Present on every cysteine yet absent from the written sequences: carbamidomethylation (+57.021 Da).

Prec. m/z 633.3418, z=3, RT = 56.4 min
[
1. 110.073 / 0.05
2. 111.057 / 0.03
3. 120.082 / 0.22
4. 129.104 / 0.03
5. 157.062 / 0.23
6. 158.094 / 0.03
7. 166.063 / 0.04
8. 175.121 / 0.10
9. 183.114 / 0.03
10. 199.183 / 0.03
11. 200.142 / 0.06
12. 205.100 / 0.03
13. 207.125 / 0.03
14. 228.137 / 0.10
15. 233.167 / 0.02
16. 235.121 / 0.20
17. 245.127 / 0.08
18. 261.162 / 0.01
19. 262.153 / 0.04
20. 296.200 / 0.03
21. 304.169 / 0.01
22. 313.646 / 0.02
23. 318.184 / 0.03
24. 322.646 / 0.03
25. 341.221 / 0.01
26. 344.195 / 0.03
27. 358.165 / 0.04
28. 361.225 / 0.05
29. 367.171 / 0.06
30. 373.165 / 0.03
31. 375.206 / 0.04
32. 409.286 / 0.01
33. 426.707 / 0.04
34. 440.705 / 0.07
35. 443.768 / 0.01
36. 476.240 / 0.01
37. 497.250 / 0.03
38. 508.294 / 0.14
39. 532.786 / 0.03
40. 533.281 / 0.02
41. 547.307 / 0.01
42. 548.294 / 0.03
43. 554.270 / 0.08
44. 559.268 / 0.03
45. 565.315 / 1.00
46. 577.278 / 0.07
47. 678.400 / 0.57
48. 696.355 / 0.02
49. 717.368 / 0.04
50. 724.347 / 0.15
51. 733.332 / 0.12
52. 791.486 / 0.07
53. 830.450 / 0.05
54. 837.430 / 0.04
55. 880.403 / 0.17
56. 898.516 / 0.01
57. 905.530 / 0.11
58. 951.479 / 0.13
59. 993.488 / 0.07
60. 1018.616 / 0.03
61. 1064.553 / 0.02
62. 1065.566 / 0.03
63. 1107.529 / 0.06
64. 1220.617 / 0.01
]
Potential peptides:
  (+42.01)-NPHPSSAFLNLIGFVSR (99%)
Mods: acetylation on the N-terminus
Formula: C87H132N24O24
Mass error: +10.0 ppm
Bonds covered: 11 of 16
Neutral mass: 1897.004 Da
Explained peaks:
565.315: y5
678.400: y6
157.062: b1
120.082: F immonium
235.121: int PH
880.403: b8
508.294: y4
733.332: b7
905.530: y8
228.137: int LN
175.121: y1
554.270: b10++
245.127: y2-NH3
577.278: int PHPSSA
993.488: b9
440.705: b8++
791.486: y7
200.142: int LN-CO
367.171: b7++
1107.529: b10
361.225: y3
110.073: H immonium
358.165: b7-H2O++
262.153: y2
375.206: int FLN
205.100: int GF
322.646: b6-H2O++
158.094: y1-NH3
497.250: b9++
318.184: int IGF
373.165: b3-H2O
344.195: y3-NH3
207.125: int PH-CO
1018.616: y9
233.167: int FL-CO
261.162: int FL
547.307: y5-H2O
341.221: int LNL
1220.617: b11
304.169: int GFV

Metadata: This sample is of Homo sapiens origin. The peptides come from proteins digested with trypsin. Precursors were fragmented using HCD.